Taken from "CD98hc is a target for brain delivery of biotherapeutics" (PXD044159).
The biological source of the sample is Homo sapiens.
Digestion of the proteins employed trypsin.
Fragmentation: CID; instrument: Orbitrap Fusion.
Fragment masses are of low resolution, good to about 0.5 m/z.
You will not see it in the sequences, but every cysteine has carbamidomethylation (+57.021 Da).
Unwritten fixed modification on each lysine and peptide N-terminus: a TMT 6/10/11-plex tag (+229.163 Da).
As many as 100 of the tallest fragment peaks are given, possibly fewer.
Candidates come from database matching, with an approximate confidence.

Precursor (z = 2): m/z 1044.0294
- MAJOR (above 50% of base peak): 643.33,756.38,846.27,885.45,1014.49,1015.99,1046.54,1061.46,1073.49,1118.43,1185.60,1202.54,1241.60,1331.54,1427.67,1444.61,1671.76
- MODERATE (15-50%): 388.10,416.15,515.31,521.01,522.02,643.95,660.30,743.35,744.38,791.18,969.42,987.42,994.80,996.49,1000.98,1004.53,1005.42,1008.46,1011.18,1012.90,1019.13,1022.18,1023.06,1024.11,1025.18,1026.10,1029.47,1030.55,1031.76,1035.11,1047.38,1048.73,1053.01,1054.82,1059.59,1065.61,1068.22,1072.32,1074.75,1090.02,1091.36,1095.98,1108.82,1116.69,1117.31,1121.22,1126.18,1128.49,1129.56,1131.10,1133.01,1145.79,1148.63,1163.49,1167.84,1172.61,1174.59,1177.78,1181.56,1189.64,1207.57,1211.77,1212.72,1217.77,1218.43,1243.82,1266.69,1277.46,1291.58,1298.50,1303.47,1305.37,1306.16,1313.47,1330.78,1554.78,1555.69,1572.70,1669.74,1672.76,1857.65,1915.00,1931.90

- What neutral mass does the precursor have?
  2086.044 Da, from (m/z − 1.00728) × 2.

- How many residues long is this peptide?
  The peptide is 16 residues long.

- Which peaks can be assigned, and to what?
  y6 at 660.30, y8 +GE at 846.27, y10 +NL at 1073.49, y11 +E at 1202.54, y12 +E at 1331.54, y13 +L at 1444.61, y14 +Q at 1572.70, y15 +V at 1671.76, b1 +W at 416.15, b2 +V at 515.31, b3 +Q at 643.33, b4 +L at 756.38, b5 +E at 885.45, b6 +E at 1014.49, b7 +N at 1128.49, b8 +L at 1241.60, b10 +GE at 1427.67, b13 +NGA at 1669.74, b6-H2O at 996.49, a1 at 388.10, p-H2O++ at 1035.11, b7 13C at 1129.56, y15 13C at 1672.76

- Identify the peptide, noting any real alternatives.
  WVQLEENLGENGAWGR
Match confidence: 0.99
Could also be: nothing close

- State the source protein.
  Band 3 anion transport protein (SLC4A1, P02730), residues 81 to 96.

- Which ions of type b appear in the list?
  b1, b2, b3, b4, b5, b6, b7, b8, b10 and b13.

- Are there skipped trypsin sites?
  No, none.